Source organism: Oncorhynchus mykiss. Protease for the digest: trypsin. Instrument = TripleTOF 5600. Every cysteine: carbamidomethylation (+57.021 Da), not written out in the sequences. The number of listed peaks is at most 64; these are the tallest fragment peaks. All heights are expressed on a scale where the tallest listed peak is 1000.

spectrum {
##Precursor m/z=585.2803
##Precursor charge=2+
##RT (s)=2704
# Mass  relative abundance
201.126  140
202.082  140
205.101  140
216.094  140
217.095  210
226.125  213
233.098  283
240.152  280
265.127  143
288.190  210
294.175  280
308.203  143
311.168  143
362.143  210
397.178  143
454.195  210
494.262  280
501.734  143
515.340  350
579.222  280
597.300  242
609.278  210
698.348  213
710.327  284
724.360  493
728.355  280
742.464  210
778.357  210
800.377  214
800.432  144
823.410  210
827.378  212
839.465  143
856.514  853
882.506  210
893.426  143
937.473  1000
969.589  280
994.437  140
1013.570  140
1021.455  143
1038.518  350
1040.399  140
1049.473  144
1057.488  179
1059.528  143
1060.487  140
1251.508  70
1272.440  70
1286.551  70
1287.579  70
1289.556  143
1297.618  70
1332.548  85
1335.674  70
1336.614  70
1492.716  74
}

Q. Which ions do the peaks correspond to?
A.
y4	494.262
y5 +D	609.278
y6 +T	710.327
y7 +L	823.410
y8 +N	937.473
y9 +T	1038.518
b2 +MT	233.098
a2	205.101

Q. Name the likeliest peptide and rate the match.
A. MTNLTDEAFK, very strong, 99%

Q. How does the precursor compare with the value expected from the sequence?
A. Compared with the calculated m/z (585.2790), the error amounts to +2.2 ppm.

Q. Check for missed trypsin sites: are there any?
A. No.

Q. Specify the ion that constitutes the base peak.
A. m/z: 937.473 | Ion: y8 | Description: the last 8 residues (NLTDEAFK), charge 1+